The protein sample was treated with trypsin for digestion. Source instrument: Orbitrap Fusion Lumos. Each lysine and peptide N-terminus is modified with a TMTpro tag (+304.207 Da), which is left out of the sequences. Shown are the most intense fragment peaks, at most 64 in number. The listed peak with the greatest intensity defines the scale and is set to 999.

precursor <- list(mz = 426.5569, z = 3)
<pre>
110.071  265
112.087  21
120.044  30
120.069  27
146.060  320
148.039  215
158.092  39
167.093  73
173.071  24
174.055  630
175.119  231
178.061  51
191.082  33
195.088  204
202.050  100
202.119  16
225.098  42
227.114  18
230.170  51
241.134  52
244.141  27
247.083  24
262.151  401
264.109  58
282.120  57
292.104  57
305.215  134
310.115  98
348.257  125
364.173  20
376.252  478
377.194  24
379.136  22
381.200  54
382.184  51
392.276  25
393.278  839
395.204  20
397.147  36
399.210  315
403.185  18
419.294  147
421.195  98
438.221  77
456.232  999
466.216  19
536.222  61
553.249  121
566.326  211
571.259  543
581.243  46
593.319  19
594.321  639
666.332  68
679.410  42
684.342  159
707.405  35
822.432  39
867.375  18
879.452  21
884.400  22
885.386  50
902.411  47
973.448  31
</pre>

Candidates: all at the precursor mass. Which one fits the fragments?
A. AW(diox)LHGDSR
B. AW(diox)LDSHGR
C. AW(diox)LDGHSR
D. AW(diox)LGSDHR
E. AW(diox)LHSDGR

C, AW(diox)LDGHSR. The number of matched b and y ions is 8 for A, 9 for B, 12 for C, 7 for D and 7 for E.

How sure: 0.90
Assignments:
110.07 immonium H
112.09 immonium R-NH3
158.09 y1-NH3
167.09 internal GH-CO
175.12 y1
195.09 internal GH
225.10 internal HS
244.14 y2-H2O
262.15 y2
264.11 internal GHS-H2O
282.12 internal GHS
305.22 whole tag
310.12 internal DGH
348.26 a1
376.25 b1
381.20 y3-H2O
382.18 y3-NH3
397.15 internal DGHS
399.21 y3
438.22 y4-H2O
456.23 y4
553.25 y5-H2O
566.33 a2
571.26 y5
594.32 b2
666.33 y6-H2O
679.41 a3
684.34 y6
707.41 b3
822.43 b4
879.45 b5
884.40 y7-H2O
885.39 y7-NH3
902.41 y7